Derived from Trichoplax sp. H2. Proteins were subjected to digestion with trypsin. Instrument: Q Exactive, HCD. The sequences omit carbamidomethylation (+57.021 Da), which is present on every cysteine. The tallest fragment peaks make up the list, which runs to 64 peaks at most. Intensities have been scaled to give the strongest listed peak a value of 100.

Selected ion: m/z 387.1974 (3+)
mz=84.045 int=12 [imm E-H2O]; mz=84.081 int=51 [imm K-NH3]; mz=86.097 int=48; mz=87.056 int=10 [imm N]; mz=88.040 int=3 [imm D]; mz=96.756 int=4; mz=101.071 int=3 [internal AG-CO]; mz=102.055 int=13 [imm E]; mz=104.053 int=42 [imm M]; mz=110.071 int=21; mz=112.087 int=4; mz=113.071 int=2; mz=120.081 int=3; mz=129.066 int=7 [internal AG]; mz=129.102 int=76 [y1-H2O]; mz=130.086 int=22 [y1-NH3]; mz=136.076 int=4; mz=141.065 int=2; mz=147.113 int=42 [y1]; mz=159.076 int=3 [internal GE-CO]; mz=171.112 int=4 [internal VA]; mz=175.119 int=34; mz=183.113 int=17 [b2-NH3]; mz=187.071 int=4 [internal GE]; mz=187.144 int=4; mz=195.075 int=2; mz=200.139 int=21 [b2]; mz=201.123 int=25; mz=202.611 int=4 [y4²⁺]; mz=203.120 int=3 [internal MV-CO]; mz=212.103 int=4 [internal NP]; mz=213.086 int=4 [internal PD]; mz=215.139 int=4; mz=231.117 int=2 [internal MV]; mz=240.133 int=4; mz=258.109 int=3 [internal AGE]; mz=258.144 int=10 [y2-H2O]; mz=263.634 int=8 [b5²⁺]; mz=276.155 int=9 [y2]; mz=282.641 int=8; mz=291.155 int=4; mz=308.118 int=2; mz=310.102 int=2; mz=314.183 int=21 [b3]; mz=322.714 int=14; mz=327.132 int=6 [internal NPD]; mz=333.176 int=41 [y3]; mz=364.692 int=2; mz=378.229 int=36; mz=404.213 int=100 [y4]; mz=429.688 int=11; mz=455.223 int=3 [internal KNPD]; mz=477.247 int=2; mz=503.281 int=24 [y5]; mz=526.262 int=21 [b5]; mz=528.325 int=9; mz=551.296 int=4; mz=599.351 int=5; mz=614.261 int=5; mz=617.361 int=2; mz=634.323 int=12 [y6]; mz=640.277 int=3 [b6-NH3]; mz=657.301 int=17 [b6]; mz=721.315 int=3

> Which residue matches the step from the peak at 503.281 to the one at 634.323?
The peaks are 131.042 apart, matching methionine (M) with residue mass 131.040.

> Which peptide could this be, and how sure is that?
1) AKNPDMVAGEK (prob. 99%)

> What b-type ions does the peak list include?
b2, b3, b5 and b6.

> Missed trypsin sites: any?
Yes; the enzyme missed 1, after K2.

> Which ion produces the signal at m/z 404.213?
For m/z 404.213, the assignment is y4: the last 4 residues (AGEK), charge 1+.